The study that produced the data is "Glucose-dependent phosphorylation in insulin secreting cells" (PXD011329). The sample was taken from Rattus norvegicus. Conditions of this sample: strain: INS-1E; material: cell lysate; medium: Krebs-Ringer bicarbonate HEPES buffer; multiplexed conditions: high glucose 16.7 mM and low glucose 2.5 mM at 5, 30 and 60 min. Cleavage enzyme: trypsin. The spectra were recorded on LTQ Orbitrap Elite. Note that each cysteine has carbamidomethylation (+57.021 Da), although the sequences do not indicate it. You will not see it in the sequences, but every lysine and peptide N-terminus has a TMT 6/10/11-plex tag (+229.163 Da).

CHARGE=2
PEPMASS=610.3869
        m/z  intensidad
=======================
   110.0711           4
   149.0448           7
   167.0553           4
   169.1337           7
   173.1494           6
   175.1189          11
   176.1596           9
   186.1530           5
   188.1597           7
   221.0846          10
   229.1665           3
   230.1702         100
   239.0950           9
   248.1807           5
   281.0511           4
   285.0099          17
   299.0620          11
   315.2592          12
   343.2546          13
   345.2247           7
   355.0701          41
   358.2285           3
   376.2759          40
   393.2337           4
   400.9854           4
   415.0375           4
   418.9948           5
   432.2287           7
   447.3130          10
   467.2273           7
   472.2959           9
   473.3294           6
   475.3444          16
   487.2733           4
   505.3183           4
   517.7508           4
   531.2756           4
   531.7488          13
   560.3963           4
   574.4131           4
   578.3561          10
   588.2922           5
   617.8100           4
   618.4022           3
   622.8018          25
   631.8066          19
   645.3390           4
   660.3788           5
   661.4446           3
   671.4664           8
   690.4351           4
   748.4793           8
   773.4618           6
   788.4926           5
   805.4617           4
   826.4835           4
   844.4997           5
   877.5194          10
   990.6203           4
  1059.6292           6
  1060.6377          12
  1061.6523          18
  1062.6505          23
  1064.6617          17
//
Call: IESTLAK
Conf.: very low, 35%
Next best: LESTLAK (very low, 30%); LESTIAK (very low, 30%)
Mass alone cannot separate the I and L versions.
Measured neutral mass: 1218.759 Da
Fragment matches (top candidate):
230.17: cleaved tag
376.28: y1
343.25: b1
315.26: a1
447.31: y2
877.52: y6
472.30: b2
748.48: y5
773.46: b5
844.50: b6
660.38: b4
560.40: y3
826.48: b6-H2O
661.44: y4